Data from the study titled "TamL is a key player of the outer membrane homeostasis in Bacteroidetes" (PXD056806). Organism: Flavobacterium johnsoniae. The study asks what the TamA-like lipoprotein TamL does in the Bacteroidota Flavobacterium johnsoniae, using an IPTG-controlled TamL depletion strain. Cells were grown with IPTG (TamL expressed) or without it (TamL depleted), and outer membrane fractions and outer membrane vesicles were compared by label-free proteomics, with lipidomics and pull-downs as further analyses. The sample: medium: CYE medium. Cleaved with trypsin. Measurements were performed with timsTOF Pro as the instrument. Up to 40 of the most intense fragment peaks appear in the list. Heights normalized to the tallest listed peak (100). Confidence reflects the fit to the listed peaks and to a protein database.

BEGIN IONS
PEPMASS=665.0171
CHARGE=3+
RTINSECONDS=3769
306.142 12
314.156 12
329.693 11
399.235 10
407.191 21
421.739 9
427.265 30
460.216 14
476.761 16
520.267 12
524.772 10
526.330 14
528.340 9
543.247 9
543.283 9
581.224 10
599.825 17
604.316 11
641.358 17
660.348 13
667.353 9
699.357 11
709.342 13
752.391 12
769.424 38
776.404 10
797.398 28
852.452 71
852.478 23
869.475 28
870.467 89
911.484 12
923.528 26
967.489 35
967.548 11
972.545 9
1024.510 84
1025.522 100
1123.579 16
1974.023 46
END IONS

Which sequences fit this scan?
1. KQAVVDQTVGGINYLMEK [0.99]

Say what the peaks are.
407.19 y3, 967.49 y8, 1024.51 y9, 1123.58 y10, 427.27 b4, 526.33 b5, 641.36 b6, 769.42 b7, 870.47 b8, 752.39 b7-NH3, 852.45 b8-H2O, 476.76 b9-NH3++, 1025.52 y9 isotope

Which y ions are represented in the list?
y3, y8, y9 and y10.

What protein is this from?
Dihydrolipoyl dehydrogenase (SAMN05444388_106129, A0A1M5Q0I2), residues 88 to 105.

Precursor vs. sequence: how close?
Theoretical m/z = 665.0189, thus error = -2.8 ppm.